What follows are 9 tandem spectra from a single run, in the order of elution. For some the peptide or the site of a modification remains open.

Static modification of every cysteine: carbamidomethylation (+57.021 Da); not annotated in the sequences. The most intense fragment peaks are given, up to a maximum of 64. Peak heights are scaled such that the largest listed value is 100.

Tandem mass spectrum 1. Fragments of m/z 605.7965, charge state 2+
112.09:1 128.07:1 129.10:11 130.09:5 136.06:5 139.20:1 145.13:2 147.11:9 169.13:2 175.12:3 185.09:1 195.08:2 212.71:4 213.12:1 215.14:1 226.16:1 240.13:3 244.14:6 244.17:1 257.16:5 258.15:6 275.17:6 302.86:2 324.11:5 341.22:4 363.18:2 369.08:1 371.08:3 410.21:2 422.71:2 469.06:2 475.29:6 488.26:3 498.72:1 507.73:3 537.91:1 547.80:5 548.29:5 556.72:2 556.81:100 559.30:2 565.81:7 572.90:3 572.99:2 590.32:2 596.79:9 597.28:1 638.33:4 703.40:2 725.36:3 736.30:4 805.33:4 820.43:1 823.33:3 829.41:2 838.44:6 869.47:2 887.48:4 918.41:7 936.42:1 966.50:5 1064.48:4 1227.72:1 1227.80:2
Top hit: RS[+79.9663]PSIDSIQK
Probability correct: 0.90
Competing matches: RSPS[+79.9663]IDSIQK (0.10)
Molecular formula: C47H84N15O20P; Backbone bonds with an ion: 7 of 9; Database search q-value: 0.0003
Fragment assignments under the best match: 556.81 is p-H3PO4++; 129.10 is y1-H2O+; 596.79 is p-H2O++; 147.11 is y1+; 918.41 is b8-H2O+; 475.29 is y4+; 258.15 is y2-NH3+; 838.44 is b8-H3PO4+; 275.17 is y2+; 966.50 is b9-H3PO4+; 257.16 is y2-H2O+; 130.09 is y1-NH3+; 324.11 is b2+; 1064.48 is b9+; 638.33 is b6-H3PO4+; 736.30 is b6+; 887.48 is y8+; 805.33 is b7-H2O+; 823.33 is b7+; 725.36 is b7-H3PO4+; 363.18 is b7-H3PO4++; 869.47 is y8-H2O+; 410.21 is b4-H3PO4+; 703.40 is y6+; 590.32 is y5+; 597.28 is p-NH3++; 112.09 is Imm-R-NH3; 936.42 is b8+; 185.09 is int. PS

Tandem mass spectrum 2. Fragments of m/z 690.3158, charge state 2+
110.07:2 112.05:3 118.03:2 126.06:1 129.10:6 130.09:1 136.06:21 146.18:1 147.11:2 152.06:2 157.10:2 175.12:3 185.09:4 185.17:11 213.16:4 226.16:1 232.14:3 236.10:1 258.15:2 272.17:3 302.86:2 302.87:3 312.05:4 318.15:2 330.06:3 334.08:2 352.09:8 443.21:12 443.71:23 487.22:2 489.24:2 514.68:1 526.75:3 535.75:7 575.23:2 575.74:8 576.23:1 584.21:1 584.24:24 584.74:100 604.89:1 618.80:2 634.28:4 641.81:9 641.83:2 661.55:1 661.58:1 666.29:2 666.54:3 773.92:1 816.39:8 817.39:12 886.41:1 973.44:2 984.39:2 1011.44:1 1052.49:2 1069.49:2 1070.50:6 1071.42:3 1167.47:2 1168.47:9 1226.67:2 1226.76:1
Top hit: IVPSS[+79.9663]PTEQEGR
Probability correct: 0.60
Competing matches: nothing close
Fragment assignments: 584.24 is y10++; 443.21 is y8-H3PO4++; 185.17 is a2+; 352.09 is int. PSS[+79.9663]; 816.39 is y7+; 213.16 is b2+; 232.14 is y2+; 175.12 is y1+; 1167.47 is y10+; 489.24 is y4+; 575.23 is y10-H2O++; 1069.49 is y10-H3PO4+; 334.08 is int. PSS[+79.9663]-H2O

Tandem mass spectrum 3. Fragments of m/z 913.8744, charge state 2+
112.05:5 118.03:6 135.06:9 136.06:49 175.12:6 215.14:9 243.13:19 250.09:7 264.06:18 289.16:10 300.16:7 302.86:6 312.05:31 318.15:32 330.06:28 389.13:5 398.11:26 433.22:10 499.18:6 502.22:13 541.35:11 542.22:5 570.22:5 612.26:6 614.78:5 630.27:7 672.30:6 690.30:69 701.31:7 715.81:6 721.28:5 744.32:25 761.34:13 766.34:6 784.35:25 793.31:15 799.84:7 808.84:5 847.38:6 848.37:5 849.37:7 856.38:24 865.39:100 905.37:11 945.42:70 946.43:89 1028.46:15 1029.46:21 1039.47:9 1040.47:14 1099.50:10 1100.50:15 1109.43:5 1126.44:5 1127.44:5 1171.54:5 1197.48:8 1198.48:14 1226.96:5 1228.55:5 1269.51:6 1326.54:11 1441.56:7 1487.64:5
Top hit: IEGSN[+0.9840]GAAT[+79.9663]PSAPCGSGGR
Probability correct: 0.90
Competing matches: nothing close
Molecular formula: C68H112N23O32PS; Backbone bonds with an ion: 12 of 18; From protein: SRC kinase signaling inhibitor 1 (SRCIN1, Q9C0H9)
Fragment assignments: 945.42 is y10+; 690.30 is y7+; 784.35 is b9-H3PO4+; 243.13 is b2+; 1028.46 is y11-H3PO4+; 761.34 is y8+; 502.22 is b5+; 289.16 is y3+; 433.22 is y5+; 1099.50 is y12-H3PO4+; 215.14 is a2+; 1039.47 is b12-H3PO4+; 1197.48 is y12+; 630.27 is b7+; 701.31 is b8+; 300.16 is b3+; 612.26 is b7-H2O+; 175.12 is y1+; 1127.44 is y11+ isotope; 1126.44 is y11+; 389.13 is int. EGSN[+0.9840]; 848.37 is y9+

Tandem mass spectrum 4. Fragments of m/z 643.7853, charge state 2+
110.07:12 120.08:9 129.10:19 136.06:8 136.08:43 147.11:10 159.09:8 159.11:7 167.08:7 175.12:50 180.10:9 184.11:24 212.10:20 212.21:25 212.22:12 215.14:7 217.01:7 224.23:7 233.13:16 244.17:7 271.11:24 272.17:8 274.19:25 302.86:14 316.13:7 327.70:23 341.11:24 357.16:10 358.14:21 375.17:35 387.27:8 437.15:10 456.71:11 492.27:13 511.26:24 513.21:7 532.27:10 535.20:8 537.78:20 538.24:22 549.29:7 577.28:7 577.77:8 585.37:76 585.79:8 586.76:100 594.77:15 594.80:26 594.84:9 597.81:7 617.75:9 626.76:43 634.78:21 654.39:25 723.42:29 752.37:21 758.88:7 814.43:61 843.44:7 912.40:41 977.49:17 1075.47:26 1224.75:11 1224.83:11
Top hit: NPYCS[+79.9663]PTLVR
Probability correct: 0.98
Competing matches: nothing close
Molecular formula: C52H84N15O19PS; Backbone bonds with an ion: 8 of 9; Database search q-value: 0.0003; From protein: SH2 domain-containing protein 5 (SH2D5, Q6ZV89)
Fragment assignments: 586.76 is y9++; 585.37 is y5+; 814.43 is y7-H3PO4+; 175.12 is y1+; 136.08 is Imm-Y; 912.40 is y7+; 375.17 is b3+; 594.80 is p-H3PO4++; 1075.47 is y8+; 274.19 is y2+; 654.39 is y6-H3PO4+; 184.11 is a2+; 327.70 is y6-H3PO4++; 538.24 is y8++; 358.14 is b3-NH3+; 752.37 is y6+; 634.78 is p-H2O++; 212.10 is b2+; 537.78 is y9-H3PO4++; 977.49 is y8-H3PO4+; 456.71 is y7++; 357.16 is b3-H2O+; 387.27 is y3+; 535.20 is b4+; 215.14 is int. TL

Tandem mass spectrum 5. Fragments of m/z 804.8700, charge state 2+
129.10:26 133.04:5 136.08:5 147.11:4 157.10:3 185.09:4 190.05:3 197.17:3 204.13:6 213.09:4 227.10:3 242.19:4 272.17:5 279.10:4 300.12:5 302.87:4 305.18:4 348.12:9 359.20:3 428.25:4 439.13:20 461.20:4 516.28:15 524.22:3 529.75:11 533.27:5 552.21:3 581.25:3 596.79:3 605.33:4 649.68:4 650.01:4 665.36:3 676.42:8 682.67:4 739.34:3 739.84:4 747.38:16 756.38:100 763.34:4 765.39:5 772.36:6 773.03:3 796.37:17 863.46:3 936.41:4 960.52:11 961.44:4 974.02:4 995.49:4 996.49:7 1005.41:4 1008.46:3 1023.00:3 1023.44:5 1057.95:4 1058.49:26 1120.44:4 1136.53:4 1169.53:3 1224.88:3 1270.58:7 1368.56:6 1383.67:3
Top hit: KLTFDSSFS[+79.9663]PNTGK
Probability correct: 0.65
Competing matches: KLTFDS[+79.9663]SFSPNTGK (0.10); KLTFDSS[+79.9663]FSPNTGK (0.10)
From protein: Non-selective voltage-gated ion channel VDAC1 (VDAC1, P21796)
Fragment assignments under the best match: 129.10 is y1-H2O+; 516.28 is y5+; 204.13 is y2+; 305.18 is y3+; 242.19 is b2+; 147.11 is y1+; 605.33 is b5+; 995.49 is b9-H3PO4+

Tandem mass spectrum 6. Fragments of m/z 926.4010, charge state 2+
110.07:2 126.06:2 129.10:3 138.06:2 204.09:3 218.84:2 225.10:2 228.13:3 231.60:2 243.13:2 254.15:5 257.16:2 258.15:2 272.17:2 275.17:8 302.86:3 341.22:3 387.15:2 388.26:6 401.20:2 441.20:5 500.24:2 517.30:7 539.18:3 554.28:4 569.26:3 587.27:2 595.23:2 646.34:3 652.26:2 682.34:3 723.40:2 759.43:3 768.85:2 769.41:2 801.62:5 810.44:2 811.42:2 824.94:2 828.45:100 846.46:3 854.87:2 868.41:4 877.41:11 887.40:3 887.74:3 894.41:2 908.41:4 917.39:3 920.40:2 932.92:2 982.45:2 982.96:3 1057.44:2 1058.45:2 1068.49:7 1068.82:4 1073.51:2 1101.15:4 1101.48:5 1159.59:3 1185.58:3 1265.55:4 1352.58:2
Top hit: SPSDLSPESPM[+15.9949]LSS[+79.9663]PPK
Probability correct: 0.15
Competing matches: SPSDLSPES[+79.9663]PM[+15.9949]LSSPPK (0.10); SPSDLSPESPM[+15.9949]LS[+79.9663]SPPK (0.05)
Fragment assignments under the best match: 877.41 is p-H3PO4++; 1265.55 is y11+; 341.22 is y3+; 569.26 is b6-H2O+; 129.10 is y1-H2O+; 387.15 is b4+; 894.41 is p-CH4SO++; 500.24 is b5+; 1352.58 is y12+; 587.27 is b6+

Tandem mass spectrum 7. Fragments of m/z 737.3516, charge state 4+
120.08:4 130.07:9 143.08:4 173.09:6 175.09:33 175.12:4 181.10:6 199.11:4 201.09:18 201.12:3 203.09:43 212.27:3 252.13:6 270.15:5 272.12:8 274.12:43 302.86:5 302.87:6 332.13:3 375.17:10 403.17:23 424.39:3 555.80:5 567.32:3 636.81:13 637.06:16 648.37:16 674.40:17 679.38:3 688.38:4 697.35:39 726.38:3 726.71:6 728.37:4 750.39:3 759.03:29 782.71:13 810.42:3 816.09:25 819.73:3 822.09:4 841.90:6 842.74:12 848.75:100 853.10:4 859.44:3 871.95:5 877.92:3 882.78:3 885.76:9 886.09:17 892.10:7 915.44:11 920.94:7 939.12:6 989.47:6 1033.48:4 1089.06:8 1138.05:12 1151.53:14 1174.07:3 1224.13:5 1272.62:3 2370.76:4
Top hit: MAAEPTAPLSHSASSDPADRLS[+79.9663]PFLAAR
Probability correct: 0.90
Competing matches: nothing close
Molecular formula: C123H197N36O44PS; Backbone bonds with an ion: 13 of 27; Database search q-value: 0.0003; From protein: TBC1 domain family member 24 (TBC1D24, Q9ULP9)
Fragment assignments: 848.75 is y24+++; 203.09 is b2+; 274.12 is b3+; 697.35 is y12++; 175.09 is a2+; 759.03 is y21+++; 403.17 is b4+; 201.09 is int. AE; 674.40 is y6+; 648.37 is y12-H3PO4++; 782.71 is y22+++; 1138.05 is y21++; 915.44 is y26+++; 375.17 is a4+; 272.12 is int. AAE; 1089.06 is y21-H3PO4++; 920.94 is y17++; 252.13 is int. PTA-H2O; 989.47 is y18++; 181.10 is int. PT-H2O; 173.09 is int. TA; 939.12 is y27+++; 841.90 is y15++; 555.80 is y9++; 270.15 is int. PTA; 871.95 is y17-H3PO4++; 175.12 is y1+; 120.08 is Imm-F; 143.08 is int. AA; 199.11 is int. PT; 567.32 is int. PTAPLS; 201.12 is int. LS; 1272.62 is y24++

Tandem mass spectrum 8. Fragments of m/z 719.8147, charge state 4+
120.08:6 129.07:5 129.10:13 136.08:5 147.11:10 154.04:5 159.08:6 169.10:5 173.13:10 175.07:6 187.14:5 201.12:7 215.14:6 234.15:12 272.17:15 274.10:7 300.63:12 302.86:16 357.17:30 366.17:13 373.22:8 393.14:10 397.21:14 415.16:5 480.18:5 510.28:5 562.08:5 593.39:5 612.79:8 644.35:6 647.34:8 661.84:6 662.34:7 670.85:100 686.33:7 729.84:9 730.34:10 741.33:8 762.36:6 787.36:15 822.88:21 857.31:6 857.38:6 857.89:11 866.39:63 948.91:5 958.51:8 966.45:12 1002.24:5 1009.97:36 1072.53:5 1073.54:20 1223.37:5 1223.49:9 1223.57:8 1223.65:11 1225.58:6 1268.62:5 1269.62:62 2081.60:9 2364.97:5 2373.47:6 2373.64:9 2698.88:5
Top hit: SSM[+15.9949]ASS[+79.9663]PISSISADSFYADIDHHTPR via the M+1 peak
Probability correct: 0.95
Competing matches: nothing close
Molecular formula: C118H180N33O47PS; Backbone bonds with an ion: 16 of 25; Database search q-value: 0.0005; From protein: Protein piccolo (PCLO, Q9Y6V0)
Fragment assignments: 866.39 is y15++; 1009.97 is y18++; 822.88 is y14++; 787.36 is y13++; 272.17 is y2+; 966.45 is y17++; 857.89 is y15-H2O++ isotope; 393.14 is b4+; 730.34 is y12++ isotope; 729.84 is y12++; 612.79 is y10++; 647.34 is y5+; 373.22 is y3+; 686.33 is y11++; 274.10 is int. SAD; 857.38 is y15-H2O++; 120.08 is Imm-F; 175.07 is b2+; 762.36 is y6+; 857.31 is b8+; 136.08 is Imm-Y; 510.28 is y4+; 480.18 is b5+

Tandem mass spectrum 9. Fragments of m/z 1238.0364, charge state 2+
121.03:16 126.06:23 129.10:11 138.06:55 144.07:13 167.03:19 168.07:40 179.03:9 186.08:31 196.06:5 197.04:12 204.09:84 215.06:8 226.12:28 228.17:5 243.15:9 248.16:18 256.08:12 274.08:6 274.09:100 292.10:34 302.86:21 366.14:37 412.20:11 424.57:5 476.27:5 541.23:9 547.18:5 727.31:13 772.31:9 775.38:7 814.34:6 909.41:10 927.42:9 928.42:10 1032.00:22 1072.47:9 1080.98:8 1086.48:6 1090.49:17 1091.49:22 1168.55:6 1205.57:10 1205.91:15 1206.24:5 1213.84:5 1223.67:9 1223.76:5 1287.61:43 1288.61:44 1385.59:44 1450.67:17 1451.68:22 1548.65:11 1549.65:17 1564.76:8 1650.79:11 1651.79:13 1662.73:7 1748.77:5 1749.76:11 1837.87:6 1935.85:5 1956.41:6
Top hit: ADEPQWSLYPSDSQVS[+79.9663]EEVKT
Probability correct: 0.90
Competing matches: nothing close
Molecular formula: C104H156N25O43P; Backbone bonds with an ion: 9 of 20; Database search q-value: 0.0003; From protein: Secretogranin-1 (CHGB, P05060)
Fragment assignments: 1288.61 is y12-H3PO4+ isotope; 1385.59 is y12+; 1287.61 is y12-H3PO4+; 1091.49 is b9+ isotope; 1451.68 is y13-H3PO4+ isotope; 248.16 is y2+; 1450.67 is y13-H3PO4+; 1090.49 is b9+; 1549.65 is y13+ isotope; 1651.79 is y15-H3PO4+ isotope; 727.31 is b6+; 412.20 is int. PQW; 1650.79 is y15-H3PO4+; 1548.65 is y13+; 909.41 is b8-H2O+; 928.42 is b8+ isotope; 927.42 is b8+; 1072.47 is b9-H2O+; 772.31 is y6+; 541.23 is b5+; 775.38 is int. PQWSLY; 1086.48 is y9+; 814.34 is b7+; 1748.77 is y15+; 476.27 is y4+

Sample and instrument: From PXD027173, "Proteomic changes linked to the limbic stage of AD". The biological source of the sample is Homo sapiens. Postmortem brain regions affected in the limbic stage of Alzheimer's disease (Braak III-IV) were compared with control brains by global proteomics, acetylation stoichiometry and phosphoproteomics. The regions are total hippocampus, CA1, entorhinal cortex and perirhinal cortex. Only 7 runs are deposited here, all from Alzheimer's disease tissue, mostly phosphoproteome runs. Recorded for this sample: material: brain tissue, entorhinal cortex; clinical group: Alzheimer's disease (Braak stage III-IV); extract: Fe(III)-IMAC phosphopeptide enrichment. Protein digestion was performed with trypsin. Fragmentation by HCD; spectra measured on Q Exactive HF.